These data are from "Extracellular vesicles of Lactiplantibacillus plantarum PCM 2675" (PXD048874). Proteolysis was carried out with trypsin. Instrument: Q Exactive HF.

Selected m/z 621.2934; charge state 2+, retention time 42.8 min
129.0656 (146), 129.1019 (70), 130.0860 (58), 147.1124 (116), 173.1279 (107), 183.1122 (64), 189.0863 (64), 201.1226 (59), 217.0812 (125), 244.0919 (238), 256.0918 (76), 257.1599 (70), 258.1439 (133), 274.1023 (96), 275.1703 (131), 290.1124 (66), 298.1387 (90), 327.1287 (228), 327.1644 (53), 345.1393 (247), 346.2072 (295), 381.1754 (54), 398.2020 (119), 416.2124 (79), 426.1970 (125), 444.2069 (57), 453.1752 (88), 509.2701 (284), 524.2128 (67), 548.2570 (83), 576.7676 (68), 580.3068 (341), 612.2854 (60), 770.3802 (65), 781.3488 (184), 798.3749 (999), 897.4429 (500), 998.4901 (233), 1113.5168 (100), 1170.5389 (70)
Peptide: AGDTVW(diox)AYAQK
How sure: fairly high, 90%
Alternative assignments: none close
Molecular formula: C55H80N14O19
Monoisotopic mass: 1240.5724 Da
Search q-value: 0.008
Precursor neutral mass: 1240.572 Da
Ion assignments:
798.3749,y6+
897.4429,y7+
580.3068,y5+
346.2072,y3+
509.2701,y4+
345.1393,b4+
244.0919,b3+
998.4901,y8+
327.1287,b4-H2O+
781.3488,y6-NH3+
129.0656,b2+
258.1439,y2-NH3+
275.1703,y2+
217.0812,int DT
426.1970,b5-H2O+
147.1124,y1+
173.1279,int TV-CO
1113.5168,y9+
274.1023,int GDT
453.1752,int W(diox)AY
548.2570,y9-H2O++
416.2124,a5+
256.0918,int GDT-H2O
1170.5389,y10+
129.1019,y1-H2O+
257.1599,y2-H2O+
576.7676,y10-H2O++
524.2128,int W(diox)AYA
290.1124,int W(diox)A
189.0863,int DT-CO
183.1122,int TV-H2O
612.2854,p-H2O++
201.1226,int TV
130.0860,y1-NH3+
444.2069,b5+